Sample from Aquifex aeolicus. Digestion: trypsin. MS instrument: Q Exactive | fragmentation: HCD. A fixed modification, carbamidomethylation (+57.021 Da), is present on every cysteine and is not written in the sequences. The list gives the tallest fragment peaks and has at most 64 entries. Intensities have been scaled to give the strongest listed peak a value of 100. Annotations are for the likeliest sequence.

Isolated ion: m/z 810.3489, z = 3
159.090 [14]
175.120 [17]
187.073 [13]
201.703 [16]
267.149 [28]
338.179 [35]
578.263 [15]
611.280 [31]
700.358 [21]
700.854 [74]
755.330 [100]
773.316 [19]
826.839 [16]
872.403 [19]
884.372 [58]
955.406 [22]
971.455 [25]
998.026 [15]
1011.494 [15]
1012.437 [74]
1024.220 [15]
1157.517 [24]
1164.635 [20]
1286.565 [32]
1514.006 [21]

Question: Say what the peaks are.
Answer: y1 +R (175.120), y2 +Y (338.179), y5 +GSE (611.280), y7 +GS (755.330), y8 +E (884.372), y9 +A (955.406), y10 +G (1012.437), b6 (773.316), b7 +V (872.403), b8 +V (971.455), b10 +GE (1157.517), b11 +E (1286.565), a2 (267.149), int GE (187.073)

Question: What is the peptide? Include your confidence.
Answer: FFPDHEVVGEEMGAEGSGSEYR
Probability correct: 99%

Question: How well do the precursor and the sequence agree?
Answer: The expected m/z is 810.3499, making the error -1.2 ppm.